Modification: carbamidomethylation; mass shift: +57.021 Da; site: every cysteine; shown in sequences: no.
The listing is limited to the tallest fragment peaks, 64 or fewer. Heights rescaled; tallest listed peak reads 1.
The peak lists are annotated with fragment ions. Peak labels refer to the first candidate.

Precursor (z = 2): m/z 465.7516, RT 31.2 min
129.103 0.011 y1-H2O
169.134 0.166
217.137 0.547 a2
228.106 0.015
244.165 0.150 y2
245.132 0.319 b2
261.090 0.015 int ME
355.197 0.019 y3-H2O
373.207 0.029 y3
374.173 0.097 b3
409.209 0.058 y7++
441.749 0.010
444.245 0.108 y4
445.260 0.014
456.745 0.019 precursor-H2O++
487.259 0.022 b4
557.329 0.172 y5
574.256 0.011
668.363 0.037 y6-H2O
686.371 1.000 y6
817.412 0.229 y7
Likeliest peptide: LMELAEPK
Match confidence: very high
PTMs: none; Chemical formula: C41H71N9O13S; Matched intensity: 93%; Bond coverage: 6 of 7; Order not shown by the fragments: P7-K8

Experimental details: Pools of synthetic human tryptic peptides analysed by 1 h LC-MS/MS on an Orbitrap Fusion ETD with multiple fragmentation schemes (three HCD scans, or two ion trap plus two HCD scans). Fragmentation technique: HCD. The peptides are synthetic standards.